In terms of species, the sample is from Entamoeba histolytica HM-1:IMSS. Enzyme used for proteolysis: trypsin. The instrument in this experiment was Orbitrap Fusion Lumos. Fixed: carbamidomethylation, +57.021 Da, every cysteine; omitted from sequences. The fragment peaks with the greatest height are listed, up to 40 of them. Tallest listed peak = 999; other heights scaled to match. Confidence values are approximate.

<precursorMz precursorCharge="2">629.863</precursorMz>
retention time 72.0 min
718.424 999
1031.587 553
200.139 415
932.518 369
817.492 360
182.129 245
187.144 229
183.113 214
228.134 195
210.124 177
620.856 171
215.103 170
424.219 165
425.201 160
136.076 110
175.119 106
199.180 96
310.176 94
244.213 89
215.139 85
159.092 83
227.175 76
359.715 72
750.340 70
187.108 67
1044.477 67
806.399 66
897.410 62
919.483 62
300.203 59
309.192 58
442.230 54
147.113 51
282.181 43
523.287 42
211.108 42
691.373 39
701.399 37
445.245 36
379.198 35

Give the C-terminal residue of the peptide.
Arginine, written R.

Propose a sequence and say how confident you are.
QVVDVPSFLVR (0.99)

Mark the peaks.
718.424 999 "y6"
1031.587 553 "y9"
200.139 415 "a2"
932.518 369 "y8"
817.492 360 "y7"
182.129 245 "?"
187.144 229 "?"
183.113 214 "?"
228.134 195 "b2"
210.124 177 "b2-H2O"
620.856 171 "parent-H2O 2+"
215.103 170 "int VD"
424.219 165 "b4-H2O"
425.201 160 "b4-NH3"
136.076 110 "?"
175.119 106 "y1"
199.180 96 "?"
310.176 94 "b3-NH3"
244.213 89 "?"
215.139 85 "?"
159.092 83 "?"
227.175 76 "?"
359.715 72 "y6 2+"
750.340 70 "?"
187.108 67 "int VD-CO"
1044.477 67 "?"
806.399 66 "?"
897.410 62 "?"
919.483 62 "?"
300.203 59 "?"
309.192 58 "b3-H2O"
442.230 54 "b4"
147.113 51 "?"
282.181 43 "?"
523.287 42 "b5-H2O"
211.108 42 "b2-NH3"
691.373 39 "?"
701.399 37 "y6-NH3"
445.245 36 "int PSFL"
379.198 35 "?"

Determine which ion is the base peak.
For m/z 718.424, the assignment is y6: the last 6 residues (PSFLVR), charge 1+.